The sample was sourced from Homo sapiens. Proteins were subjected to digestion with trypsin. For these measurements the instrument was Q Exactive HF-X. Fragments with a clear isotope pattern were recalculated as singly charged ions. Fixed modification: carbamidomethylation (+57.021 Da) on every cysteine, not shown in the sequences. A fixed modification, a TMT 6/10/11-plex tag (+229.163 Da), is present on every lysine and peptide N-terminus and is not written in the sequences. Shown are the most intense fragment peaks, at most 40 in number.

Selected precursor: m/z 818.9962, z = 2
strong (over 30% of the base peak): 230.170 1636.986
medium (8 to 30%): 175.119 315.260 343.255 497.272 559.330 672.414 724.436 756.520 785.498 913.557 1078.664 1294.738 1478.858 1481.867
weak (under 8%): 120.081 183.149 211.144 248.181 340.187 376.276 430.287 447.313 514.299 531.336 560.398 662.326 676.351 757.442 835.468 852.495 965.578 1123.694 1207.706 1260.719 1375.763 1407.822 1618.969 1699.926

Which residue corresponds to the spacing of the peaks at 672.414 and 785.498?
A gap of 113.084 fits leucine or isoleucine (L/I), residue mass 113.084.

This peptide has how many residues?
Length: 12 residues.

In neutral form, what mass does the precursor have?
M = (m/z − 1.00728) × 2 = 1635.978 Da.

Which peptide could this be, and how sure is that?
LSELIQPLPLER
Match confidence: firm, 99%
Runners-up: none in contention

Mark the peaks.
175.119 is y_1 +R, 514.299 is y_4 +PLE, 724.436 is y_6 +PL, 852.495 is y_7 +Q, 965.578 is y_8 +I, 1078.664 is y_9 +L, 1207.706 is y_10 +E, 1294.738 is y_11 +S, 343.255 is b_1 +L, 430.287 is b_2 +S, 559.330 is b_3 +E, 672.414 is b_4 +L, 785.498 is b_5 +I, 913.557 is b_6 +Q, 1123.694 is b_8 +PL, 497.272 is y_4-NH3, 835.468 is y_7-NH3, 315.260 is a_1, 531.336 is a_3, 1636.986 is precursor, 183.149 is int. PL-CO, 211.144 is int. PL, 340.187 is int. PLE, 230.170 is intact tag

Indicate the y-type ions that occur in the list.
y1, y4, y6, y7, y8, y9, y10 and y11.

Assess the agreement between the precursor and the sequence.
Theoretical m/z = 818.9954, thus error = +1.0 ppm.